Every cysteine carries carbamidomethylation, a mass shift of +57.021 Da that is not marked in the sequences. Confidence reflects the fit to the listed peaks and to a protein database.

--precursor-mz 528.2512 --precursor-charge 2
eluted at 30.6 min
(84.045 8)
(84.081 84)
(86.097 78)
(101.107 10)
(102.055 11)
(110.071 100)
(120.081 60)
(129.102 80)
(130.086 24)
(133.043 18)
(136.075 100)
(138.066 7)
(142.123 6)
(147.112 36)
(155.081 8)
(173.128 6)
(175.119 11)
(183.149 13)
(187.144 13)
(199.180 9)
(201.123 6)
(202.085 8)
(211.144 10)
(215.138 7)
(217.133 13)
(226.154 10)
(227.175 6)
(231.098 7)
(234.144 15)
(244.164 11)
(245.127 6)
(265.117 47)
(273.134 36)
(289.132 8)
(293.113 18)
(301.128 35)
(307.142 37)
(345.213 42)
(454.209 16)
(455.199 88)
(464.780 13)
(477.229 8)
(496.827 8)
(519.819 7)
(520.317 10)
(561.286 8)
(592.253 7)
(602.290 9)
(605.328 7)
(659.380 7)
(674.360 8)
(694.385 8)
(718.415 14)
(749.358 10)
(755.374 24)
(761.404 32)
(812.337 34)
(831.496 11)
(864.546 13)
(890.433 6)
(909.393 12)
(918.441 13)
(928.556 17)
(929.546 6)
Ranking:
- HYSTLFCK - almost certain
Mass error: -2.6 ppm; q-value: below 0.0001; Order not fixed by the main ion series: S3-L5
Peak identities:
(84.045 8) <n/a>
(84.081 84) <immonium K-NH3>
(86.097 78) <immonium L/I>
(101.107 10) <immonium K>
(102.055 11) <n/a>
(110.071 100) <immonium H>
(120.081 60) <immonium F>
(129.102 80) <y1-H2O>
(130.086 24) <y1-NH3>
(133.043 18) <immonium C(cam)>
(136.075 100) <immonium Y>
(138.066 7) <n/a>
(142.123 6) <n/a>
(147.112 36) <y1>
(155.081 8) <n/a>
(173.128 6) <n/a>
(175.119 11) <n/a>
(183.149 13) <n/a>
(187.144 13) <TL-CO internal>
(199.180 9) <n/a>
(201.123 6) <n/a>
(202.085 8) <n/a>
(211.144 10) <n/a>
(215.138 7) <TL internal>
(217.133 13) <n/a>
(226.154 10) <n/a>
(227.175 6) <n/a>
(231.098 7) <n/a>
(234.144 15) <n/a>
(244.164 11) <n/a>
(245.127 6) <n/a>
(265.117 47) <n/a>
(273.134 36) <a2>
(289.132 8) <y2-H2O>
(293.113 18) <n/a>
(301.128 35) <b2>
(307.142 37) <y2>
(345.213 42) <n/a>
(454.209 16) <y3>
(455.199 88) <b7++>
(464.780 13) <n/a>
(477.229 8) <n/a>
(496.827 8) <n/a>
(519.819 7) <n/a>
(520.317 10) <n/a>
(561.286 8) <n/a>
(592.253 7) <n/a>
(602.290 9) <b5>
(605.328 7) <n/a>
(659.380 7) <n/a>
(674.360 8) <n/a>
(694.385 8) <n/a>
(718.415 14) <n/a>
(749.358 10) <b6>
(755.374 24) <y6>
(761.404 32) <n/a>
(812.337 34) <n/a>
(831.496 11) <n/a>
(864.546 13) <n/a>
(890.433 6) <n/a>
(909.393 12) <b7>
(918.441 13) <y7>
(928.556 17) <n/a>
(929.546 6) <n/a>
Apparently also in the isolation window: KPLILM(ox)TPK (2+), giving b2 226.154, y2 244.164, y3 345.213, y5 605.328, y6 718.415, y7 831.496, y8 928.556

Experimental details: The sample derives from Nasonia vitripennis. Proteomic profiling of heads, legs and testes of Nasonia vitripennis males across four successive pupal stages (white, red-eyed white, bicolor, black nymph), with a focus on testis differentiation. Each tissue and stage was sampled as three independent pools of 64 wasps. Digest: trypsin. Data were collected on Q Exactive HF.